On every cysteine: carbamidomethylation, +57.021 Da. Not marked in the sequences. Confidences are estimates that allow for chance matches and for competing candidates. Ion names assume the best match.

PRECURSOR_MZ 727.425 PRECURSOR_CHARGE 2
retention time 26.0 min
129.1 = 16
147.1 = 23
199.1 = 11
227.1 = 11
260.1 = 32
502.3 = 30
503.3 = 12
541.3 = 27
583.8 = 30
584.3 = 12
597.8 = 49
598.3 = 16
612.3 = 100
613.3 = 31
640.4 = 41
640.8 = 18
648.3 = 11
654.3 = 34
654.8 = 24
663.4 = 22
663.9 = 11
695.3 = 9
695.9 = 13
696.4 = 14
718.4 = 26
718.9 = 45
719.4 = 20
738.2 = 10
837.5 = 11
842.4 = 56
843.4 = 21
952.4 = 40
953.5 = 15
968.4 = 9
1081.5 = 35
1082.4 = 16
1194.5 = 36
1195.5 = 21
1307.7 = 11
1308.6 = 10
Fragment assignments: 612.3 b(5); 842.4 y(7); 597.8 b(10) 2+; 952.4 b(8); 1194.5 b(10); 1081.5 b(9); 654.3 b(11) 2+; 260.1 y(2); 613.3 b(5) isotope; 502.3 y(4); 541.3 b(9) 2+; 718.4 parent-H2O 2+; 147.1 y(1); 843.4 y(7) isotope; 1195.5 b(10) isotope; 129.1 y(1)-H2O; 1082.4 b(9) isotope; 953.5 b(8) isotope; 503.3 y(4) isotope; 584.3 a(5); 199.1 a(2); 1307.7 b(11); 837.5 b(7); 227.1 b(2); 1308.6 b(11) isotope
Candidate: ILNRDPKDEILK, very strong
Formula: C64H112N18O20; Theoretical neutral mass: 1452.8300 Da; Matched intensity: 70%; Bond coverage: 7 of 11; Residues the ladder does not order: N3-D5, P6-K7

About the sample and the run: The protein sample was treated with trypsin for digestion. Mass spectrometer: Orbitrap Fusion. Fragmentation method: HCD. Low-resolution MS/MS; allow 0.5 m/z on fragment masses.